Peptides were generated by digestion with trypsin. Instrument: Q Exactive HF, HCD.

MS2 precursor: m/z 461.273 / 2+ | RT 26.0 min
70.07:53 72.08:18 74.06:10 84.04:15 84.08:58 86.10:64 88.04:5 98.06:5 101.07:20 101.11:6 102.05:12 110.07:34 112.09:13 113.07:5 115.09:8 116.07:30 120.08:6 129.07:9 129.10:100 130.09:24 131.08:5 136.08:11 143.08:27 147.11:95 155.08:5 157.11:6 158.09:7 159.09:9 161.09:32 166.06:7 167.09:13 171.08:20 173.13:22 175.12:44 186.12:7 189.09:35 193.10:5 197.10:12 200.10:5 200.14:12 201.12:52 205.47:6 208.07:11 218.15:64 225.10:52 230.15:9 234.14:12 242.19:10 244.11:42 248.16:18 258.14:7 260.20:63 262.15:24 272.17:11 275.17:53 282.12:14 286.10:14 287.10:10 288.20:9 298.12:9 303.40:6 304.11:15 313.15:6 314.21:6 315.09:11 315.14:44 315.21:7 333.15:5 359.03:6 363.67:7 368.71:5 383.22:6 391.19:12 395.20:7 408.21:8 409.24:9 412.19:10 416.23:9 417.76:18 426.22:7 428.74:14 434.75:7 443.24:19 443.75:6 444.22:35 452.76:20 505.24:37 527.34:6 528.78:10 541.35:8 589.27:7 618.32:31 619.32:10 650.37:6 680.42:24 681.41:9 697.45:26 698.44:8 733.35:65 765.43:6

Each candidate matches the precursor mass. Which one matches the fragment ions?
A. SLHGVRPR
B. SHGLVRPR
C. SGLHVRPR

Answer: B
Looking at matched b and y ions, we get 7 for A, 9 for B and 7 for C.

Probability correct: 0.98
Marked peaks: {"y(1)": 175.12, "y(2)": 272.17, "y(4)": 527.34, "y(6)": 697.45, "y(7)²⁺": 417.76, "b(2)": 225.10, "b(3)": 282.12, "b(4)": 395.20, "b(6)": 650.37, "y(1)-H2O": 157.11, "y(1)-NH3": 158.09, "y(6)-NH3": 680.42, "y(7)-NH3²⁺": 409.24, "a(2)": 197.10, "prec-NH3²⁺": 452.76, "immonium P": 70.07, "immonium V": 72.08, "immonium L/I": 86.10, "immonium H": 110.07, "immonium R-NH3": 112.09}